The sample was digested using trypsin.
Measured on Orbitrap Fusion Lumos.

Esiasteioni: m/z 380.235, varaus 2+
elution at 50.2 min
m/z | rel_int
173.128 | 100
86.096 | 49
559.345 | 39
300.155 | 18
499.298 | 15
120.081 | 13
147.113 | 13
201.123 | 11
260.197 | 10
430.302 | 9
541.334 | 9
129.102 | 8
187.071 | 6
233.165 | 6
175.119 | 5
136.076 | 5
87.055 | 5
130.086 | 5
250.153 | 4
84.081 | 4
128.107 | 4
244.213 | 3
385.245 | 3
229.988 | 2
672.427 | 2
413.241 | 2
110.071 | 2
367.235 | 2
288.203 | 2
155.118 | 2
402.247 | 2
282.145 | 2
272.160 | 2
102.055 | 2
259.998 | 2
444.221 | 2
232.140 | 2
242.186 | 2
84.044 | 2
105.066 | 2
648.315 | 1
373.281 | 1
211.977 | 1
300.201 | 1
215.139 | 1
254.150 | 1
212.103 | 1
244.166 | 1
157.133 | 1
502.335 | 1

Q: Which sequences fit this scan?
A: SIEGLIK (0.98)

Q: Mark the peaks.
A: 173.128 = a2, 86.096 = immonium L/I, 559.345 = y5, 300.155 = int IEG, 147.113 = y1, 201.123 = b2, 260.197 = y2, 430.302 = y4, 541.334 = y5-H2O, 129.102 = y1-H2O, 187.071 = int EG, 130.086 = y1-NH3, 84.081 = immonium K-NH3, 672.427 = y6, 413.241 = int IEGL, 282.145 = int IEG-H2O, 102.055 = immonium E, 242.186 = y2-H2O, 84.044 = immonium E-H2O, 373.281 = y3

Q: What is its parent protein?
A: protein disulfide-isomerase (EHI_133970, C4M1M6), residues 224 to 230 (other genes whose proteins hold it: 1).

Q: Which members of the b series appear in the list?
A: b2.

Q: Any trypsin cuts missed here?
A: The peptide contains none.

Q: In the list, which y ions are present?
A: y1, y2, y3, y4, y5 and y6.